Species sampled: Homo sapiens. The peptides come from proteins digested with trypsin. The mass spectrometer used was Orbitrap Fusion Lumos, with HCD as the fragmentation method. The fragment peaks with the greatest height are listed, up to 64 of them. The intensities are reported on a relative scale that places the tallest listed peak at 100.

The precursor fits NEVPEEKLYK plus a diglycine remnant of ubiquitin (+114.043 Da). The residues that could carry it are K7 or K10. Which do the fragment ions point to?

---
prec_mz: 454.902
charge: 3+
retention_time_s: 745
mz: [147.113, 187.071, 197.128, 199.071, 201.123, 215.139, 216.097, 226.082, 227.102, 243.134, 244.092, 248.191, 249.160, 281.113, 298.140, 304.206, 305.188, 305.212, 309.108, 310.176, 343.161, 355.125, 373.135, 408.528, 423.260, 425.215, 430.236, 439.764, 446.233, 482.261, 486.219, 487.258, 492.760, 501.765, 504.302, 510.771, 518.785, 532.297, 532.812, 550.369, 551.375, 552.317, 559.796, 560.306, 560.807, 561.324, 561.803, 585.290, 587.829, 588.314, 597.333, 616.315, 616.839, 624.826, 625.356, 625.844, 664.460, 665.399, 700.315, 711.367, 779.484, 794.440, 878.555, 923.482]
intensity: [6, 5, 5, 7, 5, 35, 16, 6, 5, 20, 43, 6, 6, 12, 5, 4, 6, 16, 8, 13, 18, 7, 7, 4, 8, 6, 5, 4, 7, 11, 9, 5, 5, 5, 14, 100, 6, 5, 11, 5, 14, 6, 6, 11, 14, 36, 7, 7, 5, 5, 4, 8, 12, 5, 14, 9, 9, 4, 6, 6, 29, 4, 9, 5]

The ions y1 at 147.113, y2 at 310.176 and y3 at 423.260 fit K7 and not K10. The modification is assigned to K7: NEVPEEK(gg)LYK.

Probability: 99%
Fragment assignments: 147.113 y1, 310.176 y2, 423.260 y3, 665.399 y4, 794.440 y5, 923.482 y6, 510.771 y7²⁺, 560.306 y8²⁺, 624.826 y9²⁺, 244.092 b2, 343.161 b3, 501.765 y7-H2O²⁺, 616.315 y9-NH3²⁺, 226.082 b2-H2O, 216.097 a2, 711.367 internal PEEK(gg)L, 560.807 y8²⁺ 13C